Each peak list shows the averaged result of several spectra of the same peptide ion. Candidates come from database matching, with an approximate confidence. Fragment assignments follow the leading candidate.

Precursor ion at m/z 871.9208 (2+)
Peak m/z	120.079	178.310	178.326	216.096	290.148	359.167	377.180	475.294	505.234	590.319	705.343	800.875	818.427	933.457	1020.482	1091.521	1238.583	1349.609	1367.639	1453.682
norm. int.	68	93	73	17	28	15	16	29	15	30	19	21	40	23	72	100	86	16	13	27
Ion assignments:
mz,ion
475.29,y4
590.32,y5 +D
705.34,y6 +D
818.43,y7 +L
933.46,y8 +D
1020.48,y9 +S
1091.52,y10 +A
1238.58,y11 +F
1453.68,y13 +SQ
800.88,y14^2 +F
290.15,b3 +AAF
377.18,b4 +S
505.23,b5 +Q
1349.61,y12-17
359.17,b4-18
216.10,internal SQ
120.08,Imm-F
Rank 1: AAFSQFASDLDDATRK (prob. 0.99)
Mods: none
Chemical formula: C75H115N21O27
Bonds covered: 11 of 15
From protein: ATP synthase subunit alpha (atpA, P0ABB0)
Species: Escherichia coli
Order taken from the database: A13-K16

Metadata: This one is from Escherichia coli. MS2 fragmentation method: HCD.